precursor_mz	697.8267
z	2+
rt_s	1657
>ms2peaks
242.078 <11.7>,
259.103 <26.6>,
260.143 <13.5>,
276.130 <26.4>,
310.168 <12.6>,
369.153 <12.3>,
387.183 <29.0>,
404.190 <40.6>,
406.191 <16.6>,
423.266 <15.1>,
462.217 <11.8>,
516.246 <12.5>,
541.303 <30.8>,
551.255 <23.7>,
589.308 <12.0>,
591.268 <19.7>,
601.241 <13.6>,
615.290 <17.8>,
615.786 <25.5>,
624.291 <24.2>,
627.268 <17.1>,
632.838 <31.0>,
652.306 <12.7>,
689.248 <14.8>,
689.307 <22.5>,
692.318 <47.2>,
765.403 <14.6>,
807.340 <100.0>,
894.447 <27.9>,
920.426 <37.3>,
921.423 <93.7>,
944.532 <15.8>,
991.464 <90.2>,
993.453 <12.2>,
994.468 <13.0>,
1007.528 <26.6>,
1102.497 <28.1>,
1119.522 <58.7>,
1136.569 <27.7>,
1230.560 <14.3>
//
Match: FQQAIDTWEEK
ID confidence: 99%
Alternatives: none close
PTMs: none | Chemical formula: C63H91N15O21 | Theoretical neutral mass: 1393.6514 Da | Precursor mass error: -9.0 ppm | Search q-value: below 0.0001
Peaks accounted for: 591.268 (y4), 692.318 (y5 +T), 807.340 (y6 +D), 920.426 (y7 +I), 991.464 (y8 +A), 1119.522 (y9 +Q), 624.291 (y10^2+ +Q), 276.130 (b2 +FQ), 404.190 (b3 +Q), 387.183 (y3-H2O), 1102.497 (y9-NH3), 551.255 (y9-H2O^2+), 1230.560 (y10-NH3), 615.290 (y10-H2O^2+), 615.786 (y10-NH3^2+), 259.103 (b2-NH3), 689.307 (p-NH3^2+)
Another precursor seems to contribute: MKELEDNLLYK [z=2] - 765.403 (y6), 894.447 (y7), 1007.528 (y8), 1136.569 (y9)

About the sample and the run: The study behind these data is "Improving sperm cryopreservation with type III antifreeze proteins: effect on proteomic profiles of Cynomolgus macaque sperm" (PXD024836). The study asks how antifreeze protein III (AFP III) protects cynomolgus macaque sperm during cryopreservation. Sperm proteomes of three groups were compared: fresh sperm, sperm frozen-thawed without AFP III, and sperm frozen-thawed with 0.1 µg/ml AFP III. The sample: organism: Macaca fascicularis; material: sperm. Digestion enzyme: trypsin. Measured on timsTOF Pro.